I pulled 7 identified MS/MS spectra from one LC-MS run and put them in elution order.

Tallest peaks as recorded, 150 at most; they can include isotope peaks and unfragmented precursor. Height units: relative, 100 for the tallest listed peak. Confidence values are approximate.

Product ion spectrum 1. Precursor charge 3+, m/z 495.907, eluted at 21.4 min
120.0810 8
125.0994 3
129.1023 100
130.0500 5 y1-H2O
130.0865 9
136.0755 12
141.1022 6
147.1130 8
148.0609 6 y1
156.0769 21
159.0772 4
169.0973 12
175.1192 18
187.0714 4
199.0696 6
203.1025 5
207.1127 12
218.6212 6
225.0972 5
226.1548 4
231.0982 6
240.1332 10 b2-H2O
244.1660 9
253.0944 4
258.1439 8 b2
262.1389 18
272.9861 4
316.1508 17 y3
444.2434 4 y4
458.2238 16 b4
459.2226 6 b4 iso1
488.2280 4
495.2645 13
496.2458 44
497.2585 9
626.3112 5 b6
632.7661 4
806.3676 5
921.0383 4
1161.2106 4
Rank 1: KEEAPATEGEKPAE (confidence 0.90)
Intensity explained: 17% | Cleavages seen: 6 of 13 | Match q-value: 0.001

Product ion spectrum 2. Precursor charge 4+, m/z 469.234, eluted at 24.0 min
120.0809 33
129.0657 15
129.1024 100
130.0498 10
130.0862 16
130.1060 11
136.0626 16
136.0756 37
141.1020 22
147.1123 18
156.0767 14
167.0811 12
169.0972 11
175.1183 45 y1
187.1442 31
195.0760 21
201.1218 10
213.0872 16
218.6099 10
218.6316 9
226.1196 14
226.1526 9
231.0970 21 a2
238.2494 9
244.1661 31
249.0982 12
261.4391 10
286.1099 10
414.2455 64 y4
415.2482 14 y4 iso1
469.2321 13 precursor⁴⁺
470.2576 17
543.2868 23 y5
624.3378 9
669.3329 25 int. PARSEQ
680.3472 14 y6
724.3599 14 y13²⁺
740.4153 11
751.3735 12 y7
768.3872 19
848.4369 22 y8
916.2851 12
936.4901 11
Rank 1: EEPARSEQVPAHEPAAR (confidence 0.90)
Intensity explained: 31% | Cleavages seen: 7 of 16 | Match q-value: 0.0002

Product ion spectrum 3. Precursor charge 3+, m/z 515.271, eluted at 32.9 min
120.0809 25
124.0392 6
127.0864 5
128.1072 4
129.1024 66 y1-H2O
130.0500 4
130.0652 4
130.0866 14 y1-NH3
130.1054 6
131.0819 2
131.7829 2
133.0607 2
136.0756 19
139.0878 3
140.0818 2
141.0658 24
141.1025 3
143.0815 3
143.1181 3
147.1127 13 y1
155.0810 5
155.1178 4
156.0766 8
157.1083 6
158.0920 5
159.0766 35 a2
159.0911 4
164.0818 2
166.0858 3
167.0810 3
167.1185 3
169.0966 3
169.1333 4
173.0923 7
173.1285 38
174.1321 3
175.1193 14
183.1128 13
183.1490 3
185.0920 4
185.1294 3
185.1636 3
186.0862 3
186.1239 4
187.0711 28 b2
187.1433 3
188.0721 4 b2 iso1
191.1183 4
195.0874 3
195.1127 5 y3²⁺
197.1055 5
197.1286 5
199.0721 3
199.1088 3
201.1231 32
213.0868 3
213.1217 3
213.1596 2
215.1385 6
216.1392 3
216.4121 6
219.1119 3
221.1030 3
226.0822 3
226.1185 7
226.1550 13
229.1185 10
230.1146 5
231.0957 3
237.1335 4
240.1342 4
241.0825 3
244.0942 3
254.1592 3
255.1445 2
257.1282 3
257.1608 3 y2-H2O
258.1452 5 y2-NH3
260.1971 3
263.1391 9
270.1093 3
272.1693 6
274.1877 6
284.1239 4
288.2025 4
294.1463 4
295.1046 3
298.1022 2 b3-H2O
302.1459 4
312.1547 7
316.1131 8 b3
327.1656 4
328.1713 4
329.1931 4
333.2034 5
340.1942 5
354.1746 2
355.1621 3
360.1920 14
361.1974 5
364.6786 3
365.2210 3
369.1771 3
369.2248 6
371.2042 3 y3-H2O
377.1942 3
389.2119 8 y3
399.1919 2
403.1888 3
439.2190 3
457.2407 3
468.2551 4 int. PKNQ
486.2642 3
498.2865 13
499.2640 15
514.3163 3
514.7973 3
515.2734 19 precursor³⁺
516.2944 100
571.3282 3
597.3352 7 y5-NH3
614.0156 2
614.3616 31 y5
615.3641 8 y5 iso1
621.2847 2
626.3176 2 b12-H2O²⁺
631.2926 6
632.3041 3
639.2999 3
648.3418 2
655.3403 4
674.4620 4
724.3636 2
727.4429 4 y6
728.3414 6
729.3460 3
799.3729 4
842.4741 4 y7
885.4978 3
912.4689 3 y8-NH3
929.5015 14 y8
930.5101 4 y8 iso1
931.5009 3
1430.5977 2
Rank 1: GEEVTVSDLPKNQK (confidence 0.99)
Intensity explained: 29% | Cleavages seen: 8 of 13 | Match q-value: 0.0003

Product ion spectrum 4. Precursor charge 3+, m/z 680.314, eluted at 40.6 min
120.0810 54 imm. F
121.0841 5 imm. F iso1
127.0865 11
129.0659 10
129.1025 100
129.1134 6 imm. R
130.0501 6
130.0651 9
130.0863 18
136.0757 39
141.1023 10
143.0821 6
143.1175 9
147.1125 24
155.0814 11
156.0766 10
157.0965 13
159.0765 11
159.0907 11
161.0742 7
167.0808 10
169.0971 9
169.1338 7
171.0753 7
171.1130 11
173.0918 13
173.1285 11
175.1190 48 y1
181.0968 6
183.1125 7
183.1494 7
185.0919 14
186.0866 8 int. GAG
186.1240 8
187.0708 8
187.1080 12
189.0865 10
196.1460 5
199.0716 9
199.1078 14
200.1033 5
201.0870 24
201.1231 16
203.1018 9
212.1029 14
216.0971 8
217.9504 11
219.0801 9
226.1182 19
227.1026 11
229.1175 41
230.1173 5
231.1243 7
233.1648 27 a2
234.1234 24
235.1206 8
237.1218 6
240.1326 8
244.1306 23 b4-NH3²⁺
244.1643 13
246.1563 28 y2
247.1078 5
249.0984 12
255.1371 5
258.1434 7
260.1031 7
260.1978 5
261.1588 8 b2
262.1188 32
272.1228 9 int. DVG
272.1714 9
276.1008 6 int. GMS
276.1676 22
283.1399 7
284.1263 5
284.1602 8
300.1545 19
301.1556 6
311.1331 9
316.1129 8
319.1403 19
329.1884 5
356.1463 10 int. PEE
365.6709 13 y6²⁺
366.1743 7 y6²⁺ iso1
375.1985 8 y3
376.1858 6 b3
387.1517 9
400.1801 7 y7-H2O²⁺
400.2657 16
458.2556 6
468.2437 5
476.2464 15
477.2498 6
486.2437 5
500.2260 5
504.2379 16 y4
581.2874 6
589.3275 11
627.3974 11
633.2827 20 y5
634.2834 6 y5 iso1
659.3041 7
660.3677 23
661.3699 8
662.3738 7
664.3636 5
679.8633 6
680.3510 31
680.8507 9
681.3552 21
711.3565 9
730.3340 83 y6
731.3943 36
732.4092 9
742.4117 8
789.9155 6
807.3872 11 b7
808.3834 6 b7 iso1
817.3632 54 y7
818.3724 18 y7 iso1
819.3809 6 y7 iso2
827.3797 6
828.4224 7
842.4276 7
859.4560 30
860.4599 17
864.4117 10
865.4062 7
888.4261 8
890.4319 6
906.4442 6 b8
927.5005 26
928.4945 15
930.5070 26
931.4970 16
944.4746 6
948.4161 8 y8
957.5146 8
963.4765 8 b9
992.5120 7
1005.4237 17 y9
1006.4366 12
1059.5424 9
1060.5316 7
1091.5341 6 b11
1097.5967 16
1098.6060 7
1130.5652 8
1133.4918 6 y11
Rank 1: FIDKSTDVGAGMSPEEEAR (confidence 0.90)
Intensity explained: 27% | Cleavages seen: 14 of 18 | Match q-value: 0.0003 | From protein: Ribosomal RNA-processing protein 8 (ALT_3930, A0AAN4PHA6)
Likely co-fragmented peptide: NFGIGQDVQPKR (2+, m/z 679.86): 262.1188 -> b2, 319.1403 -> b3, 400.2657 -> y3, 927.5005 -> y8, 1097.5967 -> y10

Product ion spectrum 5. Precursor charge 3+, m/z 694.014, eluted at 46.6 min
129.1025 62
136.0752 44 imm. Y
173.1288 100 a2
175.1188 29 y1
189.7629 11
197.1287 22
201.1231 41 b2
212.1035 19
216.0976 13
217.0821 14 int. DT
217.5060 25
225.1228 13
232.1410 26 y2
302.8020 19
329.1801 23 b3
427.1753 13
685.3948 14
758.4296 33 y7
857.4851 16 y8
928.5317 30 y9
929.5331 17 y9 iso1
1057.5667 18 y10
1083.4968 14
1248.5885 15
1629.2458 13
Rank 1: SIQLSDTDYEAVNNVAKGR (confidence 0.90)
Intensity explained: 61% | Cleavages seen: 8 of 18 | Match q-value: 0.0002

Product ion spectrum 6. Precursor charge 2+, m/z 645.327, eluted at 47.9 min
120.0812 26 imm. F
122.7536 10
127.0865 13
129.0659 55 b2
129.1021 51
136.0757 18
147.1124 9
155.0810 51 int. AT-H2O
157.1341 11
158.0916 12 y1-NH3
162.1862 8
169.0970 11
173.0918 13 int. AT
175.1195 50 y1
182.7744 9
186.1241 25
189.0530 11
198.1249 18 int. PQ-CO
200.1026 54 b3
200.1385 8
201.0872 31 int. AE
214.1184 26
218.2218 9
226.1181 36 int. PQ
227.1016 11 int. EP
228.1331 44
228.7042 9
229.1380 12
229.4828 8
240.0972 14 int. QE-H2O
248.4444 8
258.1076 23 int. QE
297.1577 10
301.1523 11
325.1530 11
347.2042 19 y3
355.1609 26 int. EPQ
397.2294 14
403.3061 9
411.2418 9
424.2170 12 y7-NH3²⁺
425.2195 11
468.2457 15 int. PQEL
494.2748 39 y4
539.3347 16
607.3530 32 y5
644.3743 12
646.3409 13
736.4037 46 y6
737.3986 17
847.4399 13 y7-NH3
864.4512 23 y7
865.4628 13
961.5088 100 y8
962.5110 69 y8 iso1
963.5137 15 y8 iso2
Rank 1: AGAEPQELFATR (confidence 0.99)
Intensity explained: 64% | Cleavages seen: 9 of 11 | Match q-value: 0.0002

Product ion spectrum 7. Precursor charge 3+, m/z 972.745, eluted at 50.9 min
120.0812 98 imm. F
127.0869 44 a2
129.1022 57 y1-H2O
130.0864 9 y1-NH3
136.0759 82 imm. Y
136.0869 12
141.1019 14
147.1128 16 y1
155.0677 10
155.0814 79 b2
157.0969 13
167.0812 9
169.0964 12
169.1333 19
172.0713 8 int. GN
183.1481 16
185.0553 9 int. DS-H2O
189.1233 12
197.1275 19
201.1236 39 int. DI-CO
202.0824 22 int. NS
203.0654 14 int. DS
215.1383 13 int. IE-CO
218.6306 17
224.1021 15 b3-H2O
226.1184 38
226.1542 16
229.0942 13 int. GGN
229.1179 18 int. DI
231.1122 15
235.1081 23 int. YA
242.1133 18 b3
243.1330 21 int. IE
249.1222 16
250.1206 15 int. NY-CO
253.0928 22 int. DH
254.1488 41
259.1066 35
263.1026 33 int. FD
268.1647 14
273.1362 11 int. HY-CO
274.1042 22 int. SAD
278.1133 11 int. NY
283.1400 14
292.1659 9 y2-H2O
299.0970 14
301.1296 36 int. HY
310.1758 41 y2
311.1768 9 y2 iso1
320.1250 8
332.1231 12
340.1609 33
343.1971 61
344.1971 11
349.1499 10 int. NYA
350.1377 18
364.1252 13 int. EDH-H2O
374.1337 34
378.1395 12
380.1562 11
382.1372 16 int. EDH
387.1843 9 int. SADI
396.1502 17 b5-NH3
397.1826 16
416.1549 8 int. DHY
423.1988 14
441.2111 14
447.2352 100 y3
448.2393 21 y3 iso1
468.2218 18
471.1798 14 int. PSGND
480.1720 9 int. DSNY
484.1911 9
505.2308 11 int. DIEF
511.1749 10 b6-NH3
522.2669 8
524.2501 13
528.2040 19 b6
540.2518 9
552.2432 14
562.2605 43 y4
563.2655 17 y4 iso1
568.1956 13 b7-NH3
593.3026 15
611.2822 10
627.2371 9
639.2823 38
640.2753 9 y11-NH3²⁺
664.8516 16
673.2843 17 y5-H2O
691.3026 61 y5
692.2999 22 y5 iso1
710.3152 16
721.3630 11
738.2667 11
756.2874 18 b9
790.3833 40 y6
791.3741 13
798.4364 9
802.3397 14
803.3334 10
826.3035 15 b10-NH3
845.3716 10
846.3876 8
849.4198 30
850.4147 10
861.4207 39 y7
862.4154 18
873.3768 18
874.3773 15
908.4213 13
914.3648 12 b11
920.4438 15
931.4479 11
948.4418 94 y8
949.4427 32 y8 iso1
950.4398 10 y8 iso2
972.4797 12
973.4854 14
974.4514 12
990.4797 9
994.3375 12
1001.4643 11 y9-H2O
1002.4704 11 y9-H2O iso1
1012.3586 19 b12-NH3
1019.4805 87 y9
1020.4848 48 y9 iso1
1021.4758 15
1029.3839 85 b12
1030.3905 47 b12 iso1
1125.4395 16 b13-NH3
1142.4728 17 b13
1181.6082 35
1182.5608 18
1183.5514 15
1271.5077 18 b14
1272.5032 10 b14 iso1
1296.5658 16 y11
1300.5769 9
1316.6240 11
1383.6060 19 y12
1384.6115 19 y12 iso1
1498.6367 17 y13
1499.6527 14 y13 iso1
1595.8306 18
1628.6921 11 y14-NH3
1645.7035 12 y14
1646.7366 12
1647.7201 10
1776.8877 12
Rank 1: GPSGNDGGNSADIEFDSNYASAVEDHYK (confidence 0.99)
Intensity explained: 62% | Cleavages seen: 20 of 27 | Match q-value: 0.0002

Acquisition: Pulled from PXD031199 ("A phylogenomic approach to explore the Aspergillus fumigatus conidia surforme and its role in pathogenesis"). Experimental condition: material: conidial surface peptides (trypsin shaving); medium: potato dextrose agar. The enzyme used for digestion was trypsin. Mass spectrometer: Q Exactive HF.